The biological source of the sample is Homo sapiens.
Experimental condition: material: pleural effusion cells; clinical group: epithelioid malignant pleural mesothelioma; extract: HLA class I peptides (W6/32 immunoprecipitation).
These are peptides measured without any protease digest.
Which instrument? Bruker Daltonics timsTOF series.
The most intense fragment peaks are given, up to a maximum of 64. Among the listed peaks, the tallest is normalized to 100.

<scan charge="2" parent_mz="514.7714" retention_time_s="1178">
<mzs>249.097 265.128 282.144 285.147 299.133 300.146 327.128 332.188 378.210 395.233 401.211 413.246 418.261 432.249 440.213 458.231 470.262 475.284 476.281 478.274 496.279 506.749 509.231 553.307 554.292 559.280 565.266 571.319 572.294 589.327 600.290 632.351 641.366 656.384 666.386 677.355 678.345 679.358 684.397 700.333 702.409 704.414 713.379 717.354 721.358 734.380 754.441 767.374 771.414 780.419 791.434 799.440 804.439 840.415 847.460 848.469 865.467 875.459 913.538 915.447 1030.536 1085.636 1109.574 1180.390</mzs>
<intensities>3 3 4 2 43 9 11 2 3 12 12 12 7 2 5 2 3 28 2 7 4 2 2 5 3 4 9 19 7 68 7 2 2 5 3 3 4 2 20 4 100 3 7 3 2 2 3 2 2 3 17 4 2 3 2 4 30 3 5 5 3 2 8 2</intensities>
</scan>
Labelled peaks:
y4 418.261
y5 475.284
y6 589.327
y7 702.409
y8 865.467
b2 327.128
b3 440.213
b7 840.415
y6-H2O 571.319
y6-NH3 572.294
y7-H2O 684.397
y8-H2O 847.460
b6-H2O 721.358
a2 299.133
int ING 285.147
int NGKT 401.211
int INGK 413.246
y5 M+1 476.281
Top hit: YYINGKTGL
Estimated probability: 99%
Molecular formula: C48H73N11O14
Precursor error: -5.4 ppm
Explained intensity: 66%
Cleavages seen: 6 of 8
Taxon: Homo sapiens
Measured neutral mass: 1027.528 Da
Order not shown by the fragments: K6-T7, G8-L9